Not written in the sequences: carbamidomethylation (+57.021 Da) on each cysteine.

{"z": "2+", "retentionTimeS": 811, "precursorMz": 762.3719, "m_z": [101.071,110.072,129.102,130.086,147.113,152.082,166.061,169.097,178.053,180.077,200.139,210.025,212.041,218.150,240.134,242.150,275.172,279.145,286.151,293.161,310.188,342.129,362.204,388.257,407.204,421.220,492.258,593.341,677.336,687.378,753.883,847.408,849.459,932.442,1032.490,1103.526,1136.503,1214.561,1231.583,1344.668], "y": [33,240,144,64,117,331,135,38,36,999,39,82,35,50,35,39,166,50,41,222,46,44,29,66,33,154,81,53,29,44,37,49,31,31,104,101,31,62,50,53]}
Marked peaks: y1 +K = 147.11 | y2 +A = 218.15 | y3 +G = 275.17 | y4 +I = 388.26 | y7 +GNQ = 687.38 | y8 +C = 847.41 | y10 +GQ = 1032.49 | y11 +A = 1103.53 | y12 +Q = 1231.58 | y13 +I = 1344.67 | b1 +(ac)-H = 180.08 | b2 +I = 293.16 | b3 +Q = 421.22 | b4 +A = 492.26 | b6 +GQ = 677.34 | y1-H2O = 129.10 | y1-NH3 = 130.09 | y2-H2O = 200.14 | y12-NH3 = 1214.56 | a1 = 152.08 | internal IQ = 242.15 | imm(Q) = 101.07 | imm(H) = 110.07
Peptide candidates:
* (ac)-HIQAGQCGNQIGAK	weak
* (ac)-HLQAGQCGNQIGAK	weak
Neutral mass: 1522.729 Da

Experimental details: Taxonomy: Homo sapiens. The sample: run type: fraction series; material: post-mortem brain tissue; clinical group: dementia; fraction: ERLIC fraction 05. Precursors were fragmented using HCD.